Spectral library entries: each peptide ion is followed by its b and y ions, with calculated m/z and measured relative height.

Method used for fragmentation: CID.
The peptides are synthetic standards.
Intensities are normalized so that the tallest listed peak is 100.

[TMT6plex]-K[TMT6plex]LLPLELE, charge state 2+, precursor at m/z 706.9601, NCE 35
261.145;2 [y2]
455.828;5 [b4++]
512.370;25 [b5++]
576.891;100 [b6++]
587.428;9 [b1]
600.324;18 [y5]
633.433;78 [b7++]
700.512;3 [b2]
813.596;43 [b3]
1023.733;5 [b5]
1152.776;6 [b6]

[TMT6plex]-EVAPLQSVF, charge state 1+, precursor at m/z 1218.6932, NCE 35
359.213;13 [b1]
458.281;36 [b2]
480.245;1 [y4]
529.318;100 [b3]
626.371;11 [b4]
690.382;18 [y6]
739.455;36 [b5]
761.419;12 [y7]
860.488;2 [y8]
867.514;81 [b6]
954.546;74 [b7]
1053.614;100 [b8]

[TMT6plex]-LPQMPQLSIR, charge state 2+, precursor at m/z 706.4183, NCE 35
343.254;29 [b1]
357.219;1 [y6++]
375.235;1 [y3]
488.319;1 [y4]
535.295;2 [y9++]
568.366;5 [b3]
699.406;4 [b4]
713.430;9 [y6]
844.471;5 [y7]
924.517;3 [b6]
972.530;2 [y8]
1037.602;3 [b7]
1069.582;100 [y9]
1124.634;2 [b8]
1237.718;2 [b9]

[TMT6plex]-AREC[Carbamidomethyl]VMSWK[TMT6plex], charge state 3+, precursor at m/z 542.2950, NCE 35
188.642;2 [y1++]
229.158;6 [b2++]
281.681;2 [y2++]
293.679;13 [b3++]
301.207;3 [b1]
325.197;2 [y3++]
373.694;23 [b4++]
376.276;63 [y1]
390.717;1 [y4++]
423.229;19 [b5++]
440.252;4 [y5++]
457.308;3 [b2]
488.749;43 [b6++]
520.267;13 [y6++]
532.265;34 [b7++]
562.355;56 [y2]
584.788;1 [y7++]
586.351;8 [b3]
625.305;17 [b8++]
649.387;100 [y3]
662.839;2 [y8++]
746.382;1 [b4]
780.428;41 [y4]
845.450;12 [b5]
879.496;9 [y5]
976.491;7 [b6]
1039.527;6 [y6]
1063.523;7 [b7]
1168.569;2 [y7]
1249.602;3 [b8]

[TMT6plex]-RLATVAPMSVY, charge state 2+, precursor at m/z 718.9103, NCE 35
281.150;2 [y2]
368.182;1 [y3]
385.758;2 [b5++]
386.271;3 [b1]
421.276;6 [b6++]
469.803;11 [b7++]
499.222;2 [y4]
535.323;14 [b8++]
570.393;56 [b3]
578.839;47 [b9++]
596.275;17 [y5]
628.373;100 [b10++]
667.312;7 [y6]
671.440;3 [b4]
770.509;14 [b5]
841.546;44 [b6]
1069.639;8 [b8]
1156.671;7 [b9]
1255.739;2 [b10]

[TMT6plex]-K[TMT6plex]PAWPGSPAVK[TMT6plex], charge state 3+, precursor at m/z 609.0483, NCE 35
238.176;3 [y2++]
294.218;7 [b1++]
322.221;14 [y4++]
342.744;2 [b2++]
365.737;3 [y5++]
376.276;25 [y1]
378.263;30 [b3++]
442.774;14 [y7++]
471.302;100 [b4++]
475.344;25 [y2]
519.829;5 [b5++]
535.813;6 [y8++]
546.381;14 [y3]
548.339;18 [b6++]
587.428;24 [b1]
591.855;72 [b7++]
619.858;2 [y10++]
640.382;1 [b8++]
643.434;69 [y4]
675.900;13 [b9++]
725.435;9 [b10++]
730.466;10 [y5]
755.518;10 [b3]
787.488;15 [y6]
884.540;52 [y7]
941.597;26 [b4]
1070.620;2 [y8]
1095.672;2 [b6]
1182.703;5 [b7]
1238.709;5 [y10]

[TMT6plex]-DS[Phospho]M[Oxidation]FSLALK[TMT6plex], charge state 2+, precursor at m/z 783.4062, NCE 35
345.197;82 [b1]
376.276;100 [y1]
380.760;1 [y5++]
489.360;62 [y2]
512.195;36 [b2]
527.812;2 [y7++]
560.397;67 [y3]
611.311;12 [y8++]
659.231;11 [b3]
673.481;56 [y4]
760.513;64 [y5]
806.299;18 [b4]
893.331;3 [b5]
907.581;48 [y6]
1006.415;5 [b6]
1054.617;62 [y7]
1077.453;39 [b7]
1190.537;47 [b8]
1221.615;50 [y8]

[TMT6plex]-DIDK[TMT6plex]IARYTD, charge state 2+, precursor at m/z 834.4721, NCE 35
345.197;10 [b1]
458.281;4 [b2]
522.329;3 [b5++]
548.322;53 [y7++]
554.257;9 [y4]
557.847;6 [b6++]
573.308;72 [b3]
605.835;7 [y8++]
625.294;7 [y5]
635.898;26 [b7++]
662.377;100 [y9++]
717.429;16 [b8++]
738.378;11 [y6]
767.953;60 [b9++]
930.566;4 [b4]
1043.650;7 [b5]
1095.636;66 [y7]
1114.687;6 [b6]
1210.663;6 [y8]
1323.747;12 [y9]

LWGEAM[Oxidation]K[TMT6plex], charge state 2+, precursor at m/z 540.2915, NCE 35
300.171;34 [b2]
357.192;7 [b3]
362.199;3 [y4++]
376.276;57 [y1]
390.710;15 [y5++]
483.749;37 [y6++]
486.235;17 [b4]
523.311;35 [y2]
557.272;11 [b5]
594.348;42 [y3]
704.307;13 [b6]
723.391;12 [y4]
780.412;100 [y5]

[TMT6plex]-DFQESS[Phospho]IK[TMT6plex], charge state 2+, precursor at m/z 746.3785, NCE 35
345.197;39 [b1]
376.276;69 [y1]
489.360;100 [y2]
492.266;14 [b2]
500.749;1 [y6++]
574.284;5 [y7++]
620.324;31 [b3]
656.358;7 [y3]
749.367;13 [b4]
836.399;15 [b5]
872.433;2 [y5]
1000.491;7 [y6]
1003.397;3 [b6]
1116.481;4 [b7]
1147.560;31 [y7]

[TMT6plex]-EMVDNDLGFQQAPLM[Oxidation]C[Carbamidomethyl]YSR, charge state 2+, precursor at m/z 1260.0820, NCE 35
359.213;3 [b1]
425.214;1 [y3]
490.253;14 [b2]
585.245;6 [y4]
589.322;13 [b3]
704.349;80 [b4]
732.280;3 [y5]
818.392;9 [b5]
845.364;2 [y6]
933.419;100 [b6]
942.417;36 [y7]
1013.454;15 [y8]
1046.503;24 [b7]
1103.524;17 [b8]
1141.513;9 [y9]
1250.592;2 [b9]
1269.571;3 [y10]
1378.651;17 [b10]
1416.640;4 [y11]
1473.661;14 [y12]
1506.710;26 [b11]
1577.747;48 [b12]
1586.745;40 [y13]
1701.772;3 [y14]
1787.884;4 [b14]
1815.815;28 [y15]
1930.842;5 [y16]
1934.919;2 [b15]

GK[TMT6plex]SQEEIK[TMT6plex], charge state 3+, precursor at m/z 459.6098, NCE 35
245.184;4 [y2++]
251.663;2 [b3++]
309.705;4 [y3++]
315.692;8 [b4++]
374.226;10 [y4++]
376.276;100 [y1]
380.214;32 [b5++]
415.287;25 [b2]
438.255;35 [y5++]
444.735;63 [b6++]
481.771;7 [y6++]
489.360;55 [y2]
501.277;94 [b7++]
502.319;12 [b3]
618.402;32 [y3]
630.377;13 [b4]
747.445;10 [y4]
759.420;5 [b5]
888.462;1 [b6]

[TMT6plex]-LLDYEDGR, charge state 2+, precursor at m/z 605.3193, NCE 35
175.119;2 [y1]
232.140;55 [y2]
343.254;14 [b1]
347.167;12 [y3]
377.654;2 [y6++]
434.196;1 [y7++]
456.338;7 [b2]
476.210;4 [y4]
571.365;81 [b3]
639.273;60 [y5]
734.429;8 [b4]
754.300;8 [y6]
863.471;18 [b5]
867.384;13 [y7]
978.498;100 [b6]
1035.520;8 [b7]